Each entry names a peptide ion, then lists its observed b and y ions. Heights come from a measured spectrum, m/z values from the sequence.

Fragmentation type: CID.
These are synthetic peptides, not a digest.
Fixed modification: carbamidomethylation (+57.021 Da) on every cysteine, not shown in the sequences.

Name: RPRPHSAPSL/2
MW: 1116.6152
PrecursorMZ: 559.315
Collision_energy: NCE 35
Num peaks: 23
219.13 23 y2
254.16 63 b2
306.16 3 y6²⁺
316.19 95 y3
322.69 11 b5²⁺
366.21 38 b6²⁺
387.22 40 y4
401.73 70 b7²⁺
410.26 60 b3
432.74 4 y8²⁺
450.25 12 b8²⁺
474.26 3 y5
481.26 42 y9²⁺
493.77 100 b9²⁺
507.32 4 b4
611.31 3 y6
644.37 4 b5
708.37 81 y7
731.41 5 b6
802.44 22 b7
864.47 59 y8
899.50 1 b8
961.52 79 y9

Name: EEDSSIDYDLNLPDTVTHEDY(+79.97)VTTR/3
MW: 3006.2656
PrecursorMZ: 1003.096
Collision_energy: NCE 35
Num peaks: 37
377.21 1 y3
461.15 1 b4
476.28 1 y4
548.18 2 b5
550.72 1 y8²⁺
601.25 4 y9²⁺
650.78 2 y10²⁺
661.27 2 b6
701.31 6 y11²⁺
719.31 4 y5
758.82 3 y12²⁺
776.29 3 b7
807.35 60 y13²⁺
834.34 3 y6
863.89 36 y14²⁺
920.91 16 y15²⁺
939.36 5 b8
963.38 2 y7
977.45 32 y16²⁺
1034.96 20 y17²⁺
1054.38 2 b9
1100.44 2 y8
1116.50 45 y18²⁺
1144.99 2 b20²⁺
1167.47 1 b10
1174.01 100 y19²⁺
1201.49 3 y9
1230.55 32 y20²⁺
1266.50 1 b21²⁺
1274.07 22 y21²⁺
1281.51 2 b11
1300.56 1 y10
1317.58 7 y22²⁺
1366.56 3 b23²⁺
1375.10 12 y23²⁺
1394.60 4 b12
1613.68 1 y13

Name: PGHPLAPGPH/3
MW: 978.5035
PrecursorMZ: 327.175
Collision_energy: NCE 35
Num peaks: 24
146.57 1 b3²⁺
155.08 1 b2
156.08 7 y1
195.10 2 b4²⁺
204.11 58 y4²⁺
239.62 18 y5²⁺
251.64 74 b5²⁺
253.13 6 y2
287.16 100 b6²⁺
292.14 23 b3
296.17 2 y6²⁺
310.15 17 y3
335.69 4 b7²⁺
344.69 74 y7²⁺
364.20 6 b8²⁺
389.19 6 b4
407.20 88 y4
412.72 6 b9²⁺
441.73 7 y9²⁺
478.24 45 y5
502.28 7 b5
573.31 17 b6
591.32 2 y6
727.39 1 b8

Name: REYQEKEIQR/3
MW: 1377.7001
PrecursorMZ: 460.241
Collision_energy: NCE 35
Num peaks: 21
175.12 14 y1
208.63 5 y3²⁺
286.15 24 b2
289.14 2 b4²⁺
303.18 14 y2
337.20 5 y5²⁺
401.72 5 y6²⁺
416.26 57 y3
417.71 1 b6²⁺
449.21 14 b3
482.23 26 b7²⁺
538.77 10 b8²⁺
545.30 100 y4
547.29 15 y8²⁺
577.27 35 b4
602.80 5 b9²⁺
611.81 5 y9²⁺
673.40 18 y5
706.32 48 b5
802.44 6 y6
834.41 8 b6

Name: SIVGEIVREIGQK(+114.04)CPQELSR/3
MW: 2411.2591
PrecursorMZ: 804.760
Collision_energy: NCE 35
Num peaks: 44
262.15 5 y2
300.19 5 b3
357.21 2 b4
365.20 1 y6²⁺
375.24 8 y3
427.76 9 b8²⁺
445.21 3 y7²⁺
486.26 8 b5
492.28 6 b9²⁺
504.28 13 y4
566.28 22 y8²⁺
577.33 2 b11²⁺
599.34 7 b6
630.31 11 y9²⁺
632.34 8 y5
641.36 9 b12²⁺
658.82 54 y10²⁺
698.41 17 b7
715.36 23 y11²⁺
729.39 100 y6
762.43 29 b13²⁺
779.89 13 y12²⁺
842.45 18 b14²⁺
854.51 16 b8
857.94 22 y13²⁺
889.42 38 y7
890.97 12 b15²⁺
907.47 34 y14²⁺
955.00 4 b16²⁺
964.01 13 y15²⁺
983.55 20 b9
1019.52 5 b17²⁺
1028.53 7 y16²⁺
1057.04 24 y17²⁺
1076.06 10 b18²⁺
1096.64 44 b10
1106.58 90 y18²⁺
1119.58 10 b19²⁺
1131.56 10 y8
1153.66 13 b11
1163.12 2 y19²⁺
1281.72 20 b12
1316.64 10 y10
1523.85 2 b13